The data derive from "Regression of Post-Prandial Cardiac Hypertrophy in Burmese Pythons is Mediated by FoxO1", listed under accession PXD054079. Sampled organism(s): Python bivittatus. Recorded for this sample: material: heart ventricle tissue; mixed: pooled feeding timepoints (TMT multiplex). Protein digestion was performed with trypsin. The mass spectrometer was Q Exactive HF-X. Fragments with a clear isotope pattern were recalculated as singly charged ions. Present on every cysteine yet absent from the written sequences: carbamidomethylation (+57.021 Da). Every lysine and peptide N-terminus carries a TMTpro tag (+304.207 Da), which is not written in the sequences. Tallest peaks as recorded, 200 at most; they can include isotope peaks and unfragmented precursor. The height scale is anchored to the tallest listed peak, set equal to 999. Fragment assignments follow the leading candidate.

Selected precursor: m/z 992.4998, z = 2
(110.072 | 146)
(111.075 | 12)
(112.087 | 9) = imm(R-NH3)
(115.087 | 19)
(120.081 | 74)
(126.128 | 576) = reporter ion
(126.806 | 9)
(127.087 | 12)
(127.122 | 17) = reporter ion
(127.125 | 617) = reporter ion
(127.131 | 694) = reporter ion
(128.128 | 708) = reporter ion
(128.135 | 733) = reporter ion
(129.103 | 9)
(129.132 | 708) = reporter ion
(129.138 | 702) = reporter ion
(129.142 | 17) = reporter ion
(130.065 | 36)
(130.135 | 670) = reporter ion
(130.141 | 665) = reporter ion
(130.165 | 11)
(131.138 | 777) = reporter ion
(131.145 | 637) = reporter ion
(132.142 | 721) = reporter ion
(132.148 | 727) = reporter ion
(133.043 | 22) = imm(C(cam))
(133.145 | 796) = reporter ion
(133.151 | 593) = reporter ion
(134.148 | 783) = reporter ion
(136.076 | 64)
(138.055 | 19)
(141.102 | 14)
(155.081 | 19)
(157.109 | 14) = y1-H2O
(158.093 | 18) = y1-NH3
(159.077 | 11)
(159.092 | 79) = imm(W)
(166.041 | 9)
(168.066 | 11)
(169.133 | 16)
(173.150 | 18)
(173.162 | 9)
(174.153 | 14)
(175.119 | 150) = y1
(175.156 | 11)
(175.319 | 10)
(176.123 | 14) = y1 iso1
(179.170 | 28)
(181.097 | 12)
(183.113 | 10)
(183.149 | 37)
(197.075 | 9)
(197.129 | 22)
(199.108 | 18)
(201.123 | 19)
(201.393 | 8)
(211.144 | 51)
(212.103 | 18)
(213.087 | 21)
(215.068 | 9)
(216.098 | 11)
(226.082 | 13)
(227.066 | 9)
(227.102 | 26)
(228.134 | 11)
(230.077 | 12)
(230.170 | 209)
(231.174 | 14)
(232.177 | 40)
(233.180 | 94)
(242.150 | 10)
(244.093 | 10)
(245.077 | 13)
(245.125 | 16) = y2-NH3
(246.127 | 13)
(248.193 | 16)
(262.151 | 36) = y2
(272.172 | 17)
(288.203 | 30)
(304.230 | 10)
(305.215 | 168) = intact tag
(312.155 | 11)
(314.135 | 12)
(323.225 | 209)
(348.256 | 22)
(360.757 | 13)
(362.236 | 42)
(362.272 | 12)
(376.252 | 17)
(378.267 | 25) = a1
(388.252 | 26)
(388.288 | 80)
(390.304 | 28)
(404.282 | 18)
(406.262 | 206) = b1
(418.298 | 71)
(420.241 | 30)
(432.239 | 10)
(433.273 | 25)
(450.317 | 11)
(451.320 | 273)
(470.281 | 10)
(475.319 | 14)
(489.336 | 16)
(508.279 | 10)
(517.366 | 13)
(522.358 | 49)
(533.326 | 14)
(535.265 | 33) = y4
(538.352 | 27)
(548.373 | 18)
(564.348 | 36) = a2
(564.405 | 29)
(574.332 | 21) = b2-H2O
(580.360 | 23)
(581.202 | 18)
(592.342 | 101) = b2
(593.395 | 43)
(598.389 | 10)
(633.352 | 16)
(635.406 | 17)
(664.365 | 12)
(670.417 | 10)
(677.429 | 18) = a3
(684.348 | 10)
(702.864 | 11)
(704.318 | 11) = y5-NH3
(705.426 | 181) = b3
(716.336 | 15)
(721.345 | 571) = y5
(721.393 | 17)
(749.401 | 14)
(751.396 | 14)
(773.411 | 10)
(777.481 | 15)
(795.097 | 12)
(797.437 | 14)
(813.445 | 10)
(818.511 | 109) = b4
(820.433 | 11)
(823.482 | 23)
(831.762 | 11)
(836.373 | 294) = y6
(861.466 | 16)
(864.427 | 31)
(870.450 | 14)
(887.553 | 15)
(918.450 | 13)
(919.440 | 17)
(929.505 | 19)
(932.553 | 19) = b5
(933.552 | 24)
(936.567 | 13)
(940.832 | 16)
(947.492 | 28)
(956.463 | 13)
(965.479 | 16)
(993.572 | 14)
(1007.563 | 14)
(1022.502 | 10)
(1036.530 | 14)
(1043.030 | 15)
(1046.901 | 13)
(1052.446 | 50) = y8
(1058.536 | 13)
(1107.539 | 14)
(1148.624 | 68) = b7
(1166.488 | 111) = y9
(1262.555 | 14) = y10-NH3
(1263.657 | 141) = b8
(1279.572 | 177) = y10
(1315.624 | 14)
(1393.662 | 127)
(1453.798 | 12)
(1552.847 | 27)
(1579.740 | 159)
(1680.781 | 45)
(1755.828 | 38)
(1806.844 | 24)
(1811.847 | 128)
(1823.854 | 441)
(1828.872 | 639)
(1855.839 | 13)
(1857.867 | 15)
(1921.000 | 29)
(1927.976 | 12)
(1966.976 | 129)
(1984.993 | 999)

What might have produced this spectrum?
TWLLNTDDWCISR
ID confidence: almost certain, 99%

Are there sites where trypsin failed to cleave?
Zero.

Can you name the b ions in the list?
b1, b2, b3, b4, b5, b7 and b8.

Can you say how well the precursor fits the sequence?
Against the calculated m/z of 992.4995, the error is +0.3 ppm.

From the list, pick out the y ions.
y1, y2, y4, y5, y6, y8, y9 and y10.